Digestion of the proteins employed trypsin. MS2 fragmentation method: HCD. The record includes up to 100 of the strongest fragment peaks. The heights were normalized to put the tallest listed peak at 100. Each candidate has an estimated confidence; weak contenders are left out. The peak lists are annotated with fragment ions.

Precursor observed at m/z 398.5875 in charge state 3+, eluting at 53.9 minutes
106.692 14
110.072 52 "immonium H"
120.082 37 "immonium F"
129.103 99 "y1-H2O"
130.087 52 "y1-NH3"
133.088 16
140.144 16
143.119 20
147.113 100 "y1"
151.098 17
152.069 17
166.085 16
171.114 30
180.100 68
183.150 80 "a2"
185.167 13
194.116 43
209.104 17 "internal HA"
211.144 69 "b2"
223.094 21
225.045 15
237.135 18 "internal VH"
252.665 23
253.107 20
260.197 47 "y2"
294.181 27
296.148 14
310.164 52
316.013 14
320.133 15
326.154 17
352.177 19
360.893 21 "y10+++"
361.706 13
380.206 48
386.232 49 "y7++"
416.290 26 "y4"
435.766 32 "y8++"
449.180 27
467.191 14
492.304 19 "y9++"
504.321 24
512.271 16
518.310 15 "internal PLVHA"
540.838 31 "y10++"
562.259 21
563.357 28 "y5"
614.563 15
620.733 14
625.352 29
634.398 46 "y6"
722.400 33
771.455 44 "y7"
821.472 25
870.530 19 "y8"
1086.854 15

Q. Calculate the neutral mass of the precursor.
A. Applying (m/z − 1.00728) × 3 yields 1192.741 Da.

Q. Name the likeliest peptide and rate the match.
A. LPLVHAFGVLK (99%)